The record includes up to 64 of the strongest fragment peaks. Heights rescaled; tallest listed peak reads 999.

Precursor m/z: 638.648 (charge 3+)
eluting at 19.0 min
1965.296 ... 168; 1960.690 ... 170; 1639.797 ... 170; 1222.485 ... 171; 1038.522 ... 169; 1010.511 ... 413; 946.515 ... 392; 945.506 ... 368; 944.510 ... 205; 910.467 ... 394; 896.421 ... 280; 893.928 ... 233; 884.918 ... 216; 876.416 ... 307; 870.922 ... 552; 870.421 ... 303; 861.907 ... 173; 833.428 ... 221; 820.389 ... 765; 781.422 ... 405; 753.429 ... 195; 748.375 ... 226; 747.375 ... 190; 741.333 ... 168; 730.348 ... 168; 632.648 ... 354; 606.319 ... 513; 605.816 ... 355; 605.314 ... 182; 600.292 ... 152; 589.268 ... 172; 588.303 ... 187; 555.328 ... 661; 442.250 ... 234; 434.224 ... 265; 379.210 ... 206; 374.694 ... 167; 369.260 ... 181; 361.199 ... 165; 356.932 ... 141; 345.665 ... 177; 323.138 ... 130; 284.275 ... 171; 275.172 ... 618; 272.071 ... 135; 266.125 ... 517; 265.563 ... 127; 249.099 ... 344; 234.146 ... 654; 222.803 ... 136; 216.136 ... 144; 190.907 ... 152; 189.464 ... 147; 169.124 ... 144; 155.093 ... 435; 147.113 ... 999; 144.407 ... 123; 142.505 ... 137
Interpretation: VIRGEPEEQEGSRGDGAK, probable, 90%
Modified residues: none | Source protein: La ribonucleoprotein 1, translational regulator (LARP1, A0A671Y6Q2) | Residues: 23-40 | Species: Sparus aurata | Precursor neutral mass: 1912.922 Da
Fragment ions:
- 147.11: y1
- 275.17: y3
- 747.38: y8
- 876.42: y9
- 369.26: b3
- 555.33: b5
- 781.42: b7
- 910.47: b8
- 1038.52: b9
- 820.39: b15^2+
- 730.35: y8-NH3
- 753.43: a7
- 632.65: prec-H2O^3+

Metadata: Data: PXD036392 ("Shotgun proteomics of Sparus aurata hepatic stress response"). In terms of species, the sample is from Sparus aurata. Sample conditions: material: liver; trial: overcrowding; time: 54 days. Proteolysis was carried out with trypsin. Measured on Q Exactive.